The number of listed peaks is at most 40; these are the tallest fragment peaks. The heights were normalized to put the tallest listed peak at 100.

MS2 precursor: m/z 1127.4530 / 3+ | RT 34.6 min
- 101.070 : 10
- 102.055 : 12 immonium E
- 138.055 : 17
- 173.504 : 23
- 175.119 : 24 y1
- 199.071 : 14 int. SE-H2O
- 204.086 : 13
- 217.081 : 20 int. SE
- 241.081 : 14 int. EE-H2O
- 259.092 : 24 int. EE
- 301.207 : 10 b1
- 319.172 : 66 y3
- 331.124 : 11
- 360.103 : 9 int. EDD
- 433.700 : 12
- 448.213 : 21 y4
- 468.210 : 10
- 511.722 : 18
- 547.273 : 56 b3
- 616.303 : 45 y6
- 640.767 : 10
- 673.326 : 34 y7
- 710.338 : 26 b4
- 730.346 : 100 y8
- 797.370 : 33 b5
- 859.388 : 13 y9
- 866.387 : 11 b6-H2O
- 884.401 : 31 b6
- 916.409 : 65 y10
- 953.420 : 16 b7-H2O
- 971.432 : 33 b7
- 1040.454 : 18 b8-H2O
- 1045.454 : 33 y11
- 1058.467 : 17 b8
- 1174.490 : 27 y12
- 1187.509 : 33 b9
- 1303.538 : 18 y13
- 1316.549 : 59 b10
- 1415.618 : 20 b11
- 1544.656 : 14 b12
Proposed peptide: [TMT6plex]-AMDYSSSSEEVESSEDDEEEGEGGPAEGSR
Confidence: confident
Mods: a TMT 6/10/11-plex tag on the N-terminus
Molecular formula: C130[13C]4H203N34[15N]O65S
Theoretical neutral mass: 3379.3480 Da
Error: -3.2 ppm
Share of listed intensity explained: 88%
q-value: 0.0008
From protein: Misshapen-like kinase 1 (MINK1, Q8N4C8)
Residues: 820-849
Protein's organism: Homo sapiens
Stretches of unproven order: M2-D3, S13-D17, P25-A26, G28-S29

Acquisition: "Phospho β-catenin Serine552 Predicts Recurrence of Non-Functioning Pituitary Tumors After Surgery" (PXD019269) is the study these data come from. The analysed material came from Homo sapiens. Conditions of this sample: material: pituitary tumour tissue; clinical group: non-functioning pituitary tumour; extract: TiO2 phosphopeptide enrichment; tmt channels: non-invasive/non-recurrent (126), invasive (127, 129), recurrent (130); fraction: bRPLC fraction 2. Protease for the digest: trypsin. MS instrument: LTQ Orbitrap | fragmentation: HCD.